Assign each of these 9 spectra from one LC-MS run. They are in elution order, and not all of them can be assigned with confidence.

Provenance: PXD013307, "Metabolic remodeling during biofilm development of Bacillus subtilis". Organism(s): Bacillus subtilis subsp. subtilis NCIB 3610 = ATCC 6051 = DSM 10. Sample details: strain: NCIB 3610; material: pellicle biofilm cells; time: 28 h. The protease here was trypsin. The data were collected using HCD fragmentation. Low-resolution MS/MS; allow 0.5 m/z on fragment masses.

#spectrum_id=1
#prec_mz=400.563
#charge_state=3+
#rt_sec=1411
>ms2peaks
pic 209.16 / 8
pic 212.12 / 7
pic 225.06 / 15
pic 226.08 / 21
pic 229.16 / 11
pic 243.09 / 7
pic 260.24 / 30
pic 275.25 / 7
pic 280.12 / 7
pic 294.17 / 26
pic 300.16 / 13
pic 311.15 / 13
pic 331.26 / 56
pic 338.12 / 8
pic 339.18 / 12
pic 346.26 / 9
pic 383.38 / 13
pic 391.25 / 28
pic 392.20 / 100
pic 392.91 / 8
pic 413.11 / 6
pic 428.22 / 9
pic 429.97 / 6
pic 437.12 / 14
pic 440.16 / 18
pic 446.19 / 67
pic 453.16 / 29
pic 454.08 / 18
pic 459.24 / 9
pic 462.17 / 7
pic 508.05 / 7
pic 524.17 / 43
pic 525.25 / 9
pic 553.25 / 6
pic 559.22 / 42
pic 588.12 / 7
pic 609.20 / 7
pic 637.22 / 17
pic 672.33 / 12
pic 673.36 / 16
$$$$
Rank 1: NNLDANVIAKK (probable, 90%)
Peak identities:
b2-NH3	212.12
y6³⁺	225.06
b2	229.16
y2	275.25
y3	346.26
b8²⁺	428.22
y8²⁺	429.97
b4-NH3	440.16
y4	459.24
y6	672.33

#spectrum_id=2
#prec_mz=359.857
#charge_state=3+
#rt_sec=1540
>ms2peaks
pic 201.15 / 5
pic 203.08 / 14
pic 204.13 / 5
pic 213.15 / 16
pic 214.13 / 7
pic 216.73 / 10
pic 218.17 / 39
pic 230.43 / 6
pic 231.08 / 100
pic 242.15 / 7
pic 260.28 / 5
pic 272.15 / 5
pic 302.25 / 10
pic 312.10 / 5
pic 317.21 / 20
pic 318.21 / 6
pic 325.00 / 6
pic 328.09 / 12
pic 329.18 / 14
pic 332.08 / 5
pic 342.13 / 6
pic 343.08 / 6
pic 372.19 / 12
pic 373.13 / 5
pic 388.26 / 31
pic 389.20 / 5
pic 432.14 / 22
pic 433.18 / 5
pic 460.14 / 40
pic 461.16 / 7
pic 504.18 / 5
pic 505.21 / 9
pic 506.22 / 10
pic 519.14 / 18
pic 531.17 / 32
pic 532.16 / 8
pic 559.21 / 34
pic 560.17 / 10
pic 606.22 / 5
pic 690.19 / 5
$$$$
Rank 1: DRGMVMAVAK (secure, 99%)
Peak identities:
y2-NH3	201.15
y2	218.17
b4²⁺	231.08
y5²⁺	260.28
b2	272.15
b3-NH3	312.10
y3	317.21
b3	329.18
b7-H2O²⁺	372.19
y4	388.26
y4 13C	389.20
a4	432.14
b4	460.14
b4 13C	461.16
y5	519.14
b5	559.21
b5 13C	560.17
b6	690.19

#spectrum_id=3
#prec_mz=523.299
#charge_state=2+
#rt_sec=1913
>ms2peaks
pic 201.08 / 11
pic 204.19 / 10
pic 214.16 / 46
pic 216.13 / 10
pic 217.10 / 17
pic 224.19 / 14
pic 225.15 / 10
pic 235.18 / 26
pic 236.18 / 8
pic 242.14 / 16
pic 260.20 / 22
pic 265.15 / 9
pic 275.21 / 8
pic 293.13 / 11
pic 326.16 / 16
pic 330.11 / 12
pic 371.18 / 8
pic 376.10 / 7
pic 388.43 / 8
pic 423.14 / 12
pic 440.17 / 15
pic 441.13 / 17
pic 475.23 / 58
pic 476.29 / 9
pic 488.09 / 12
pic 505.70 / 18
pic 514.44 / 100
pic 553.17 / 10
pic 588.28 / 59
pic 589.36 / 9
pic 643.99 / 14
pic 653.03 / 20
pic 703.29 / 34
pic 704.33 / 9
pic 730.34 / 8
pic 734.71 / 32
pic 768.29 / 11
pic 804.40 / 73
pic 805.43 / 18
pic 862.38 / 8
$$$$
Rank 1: QITDISQLK (secure, 99%)
Peak identities:
a2	214.16
b2-H2O	224.19
b2	242.14
y2	260.20
b3-NH3	326.16
y3-NH3	371.18
b4-H2O	440.17
b4-NH3	441.13
y4	475.23
y4 13C	476.29
precursor-H2O²⁺	514.44
b5-H2O	553.17
y5	588.28
y5 13C	589.36
y6	703.29
y6 13C	704.33
b7-H2O	768.29
y7	804.40
y7 13C	805.43

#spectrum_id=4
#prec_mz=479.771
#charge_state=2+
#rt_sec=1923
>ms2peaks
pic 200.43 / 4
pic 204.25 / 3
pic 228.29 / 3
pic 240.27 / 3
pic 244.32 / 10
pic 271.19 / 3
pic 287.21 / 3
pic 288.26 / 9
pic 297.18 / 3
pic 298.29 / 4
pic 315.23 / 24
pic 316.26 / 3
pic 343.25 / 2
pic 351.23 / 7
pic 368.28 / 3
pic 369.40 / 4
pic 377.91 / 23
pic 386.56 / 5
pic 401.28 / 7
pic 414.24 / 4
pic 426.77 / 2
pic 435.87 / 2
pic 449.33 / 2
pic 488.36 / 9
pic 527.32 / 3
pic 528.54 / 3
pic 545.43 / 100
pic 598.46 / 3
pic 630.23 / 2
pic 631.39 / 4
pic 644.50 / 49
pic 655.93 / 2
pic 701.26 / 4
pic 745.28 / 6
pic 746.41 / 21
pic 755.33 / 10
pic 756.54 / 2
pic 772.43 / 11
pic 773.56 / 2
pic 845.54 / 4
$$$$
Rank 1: ADQVGSLLR (secure, 99%)
Peak identities:
y2-NH3	271.19
a3	287.21
y2	288.26
b3-H2O	297.18
b3-NH3	298.29
b3	315.23
y7-H2O²⁺	377.91
y3	401.28
b4	414.24
y4	488.36
y5-H2O	527.32
y5	545.43
y6	644.50
y7	772.43
y7 13C	773.56

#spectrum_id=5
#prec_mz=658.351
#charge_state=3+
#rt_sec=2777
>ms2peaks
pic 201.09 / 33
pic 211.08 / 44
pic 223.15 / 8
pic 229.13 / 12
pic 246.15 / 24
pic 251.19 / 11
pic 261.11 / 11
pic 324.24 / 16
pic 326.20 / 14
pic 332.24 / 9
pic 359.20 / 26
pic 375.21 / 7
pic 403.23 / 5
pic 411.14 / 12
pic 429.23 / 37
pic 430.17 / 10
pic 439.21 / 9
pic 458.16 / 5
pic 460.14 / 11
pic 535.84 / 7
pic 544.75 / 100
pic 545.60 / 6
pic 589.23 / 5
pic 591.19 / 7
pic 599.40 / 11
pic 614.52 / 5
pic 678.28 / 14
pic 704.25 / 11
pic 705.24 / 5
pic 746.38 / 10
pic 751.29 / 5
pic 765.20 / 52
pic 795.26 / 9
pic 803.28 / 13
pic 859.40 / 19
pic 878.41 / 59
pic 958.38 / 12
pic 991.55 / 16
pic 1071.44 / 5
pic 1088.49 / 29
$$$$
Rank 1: LALADNVPYNVVDSQNLK (probable, 90%)
Peak identities:
y5	589.23
y6	704.25
y6 13C	705.24
y7 or y14²⁺	803.28
b10	1071.44

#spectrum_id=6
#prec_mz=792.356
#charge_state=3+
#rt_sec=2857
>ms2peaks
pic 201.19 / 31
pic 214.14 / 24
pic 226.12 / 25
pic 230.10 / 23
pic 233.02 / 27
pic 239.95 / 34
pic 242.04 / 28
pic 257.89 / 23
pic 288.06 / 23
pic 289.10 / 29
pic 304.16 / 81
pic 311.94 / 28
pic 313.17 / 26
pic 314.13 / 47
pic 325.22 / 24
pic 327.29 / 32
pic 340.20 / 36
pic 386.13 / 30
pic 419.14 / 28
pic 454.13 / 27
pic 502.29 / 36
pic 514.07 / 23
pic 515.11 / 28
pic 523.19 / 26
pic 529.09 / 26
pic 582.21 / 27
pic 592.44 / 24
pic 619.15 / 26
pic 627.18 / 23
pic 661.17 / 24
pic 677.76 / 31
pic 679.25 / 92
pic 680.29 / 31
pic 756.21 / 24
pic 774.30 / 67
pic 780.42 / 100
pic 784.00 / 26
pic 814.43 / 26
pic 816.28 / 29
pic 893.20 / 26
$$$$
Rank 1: MDYPLNEQSFEQITPYDER (probable, 90%)
Peak identities:
y2	304.16
y5²⁺	340.20
y3	419.14
y4	582.21
y5-H2O	661.17
b11²⁺	677.76
y5	679.25
y5 13C	680.29
y6	780.42

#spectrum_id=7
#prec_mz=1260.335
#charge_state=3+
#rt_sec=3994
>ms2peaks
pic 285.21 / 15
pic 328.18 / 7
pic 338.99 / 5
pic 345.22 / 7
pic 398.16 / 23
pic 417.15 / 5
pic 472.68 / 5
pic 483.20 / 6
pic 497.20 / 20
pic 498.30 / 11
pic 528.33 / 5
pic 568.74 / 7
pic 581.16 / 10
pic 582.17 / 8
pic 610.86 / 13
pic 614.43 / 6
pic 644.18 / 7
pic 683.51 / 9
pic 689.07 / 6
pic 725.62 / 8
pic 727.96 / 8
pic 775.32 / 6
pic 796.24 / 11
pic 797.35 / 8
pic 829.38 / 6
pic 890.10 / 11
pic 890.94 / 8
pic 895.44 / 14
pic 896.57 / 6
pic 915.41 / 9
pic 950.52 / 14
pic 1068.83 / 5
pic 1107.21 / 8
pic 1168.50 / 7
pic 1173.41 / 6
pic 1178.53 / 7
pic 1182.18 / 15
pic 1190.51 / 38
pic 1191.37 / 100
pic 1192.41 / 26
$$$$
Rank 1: GVQLVLDAVLDYLPAPTDVAAIKGTRPDTNEEIER (probable, 90%)
Peak identities:
b3	285.21
b4	398.16
y3	417.15
b5	497.20
y4-H2O	528.33
b8	796.24
y14²⁺	829.38
y7	890.10
b9	895.44
b9 13C	896.57
y22²⁺	1190.51

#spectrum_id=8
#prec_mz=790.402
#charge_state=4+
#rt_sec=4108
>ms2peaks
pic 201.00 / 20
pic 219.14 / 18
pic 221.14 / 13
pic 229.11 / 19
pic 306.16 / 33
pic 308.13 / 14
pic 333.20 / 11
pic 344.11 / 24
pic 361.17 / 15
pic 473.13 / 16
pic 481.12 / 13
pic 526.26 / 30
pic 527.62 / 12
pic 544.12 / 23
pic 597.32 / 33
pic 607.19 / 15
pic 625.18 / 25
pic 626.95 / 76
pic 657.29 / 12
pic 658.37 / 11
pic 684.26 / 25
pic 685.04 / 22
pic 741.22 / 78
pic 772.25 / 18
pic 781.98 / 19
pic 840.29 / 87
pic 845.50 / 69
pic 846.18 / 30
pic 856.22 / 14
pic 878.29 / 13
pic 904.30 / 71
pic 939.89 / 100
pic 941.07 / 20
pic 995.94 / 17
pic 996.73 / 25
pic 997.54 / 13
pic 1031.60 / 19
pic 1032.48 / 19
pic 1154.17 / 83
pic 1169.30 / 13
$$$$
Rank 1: YGSAFVPMDEALAQVVIDLSNRPHLEMR (secure, 99%)
Peak identities:
b2	221.14
y2	306.16
b3	308.13
b4-H2O	361.17
b5	526.26
b6-H2O	607.19
b6	625.18
y16³⁺ or y10²⁺	626.95
y11²⁺	684.26
y14²⁺ or b16²⁺	840.29
y22³⁺	845.50
y15²⁺	904.30
y16²⁺	939.89
y17²⁺	995.94
y18²⁺	1031.60

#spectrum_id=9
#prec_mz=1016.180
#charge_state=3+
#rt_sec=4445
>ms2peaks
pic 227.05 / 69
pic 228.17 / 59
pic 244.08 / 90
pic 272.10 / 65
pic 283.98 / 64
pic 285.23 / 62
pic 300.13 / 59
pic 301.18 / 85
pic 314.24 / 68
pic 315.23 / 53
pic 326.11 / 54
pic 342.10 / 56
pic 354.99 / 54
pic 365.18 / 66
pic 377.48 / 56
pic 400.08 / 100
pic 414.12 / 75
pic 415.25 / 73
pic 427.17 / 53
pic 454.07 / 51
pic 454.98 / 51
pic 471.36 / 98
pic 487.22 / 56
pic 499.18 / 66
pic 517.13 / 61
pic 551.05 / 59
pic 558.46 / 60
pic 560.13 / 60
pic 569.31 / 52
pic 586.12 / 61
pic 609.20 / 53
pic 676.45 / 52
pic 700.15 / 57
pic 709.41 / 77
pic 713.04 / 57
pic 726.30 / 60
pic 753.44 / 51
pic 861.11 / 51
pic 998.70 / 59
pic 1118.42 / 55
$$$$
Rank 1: VGQDVSEIWNIHGSILPEVLM[Oxidation]YMFPR (favoured, 80%) / VGQDVSEIWNIHGSILPEVLMYM[Oxidation]FPR (outside chance, 5%)
The fragments leave the site open.
Peak identities (best match):
y2	272.10
b3	285.23
b4	400.08
b5	499.18
b6	586.12
y5	713.04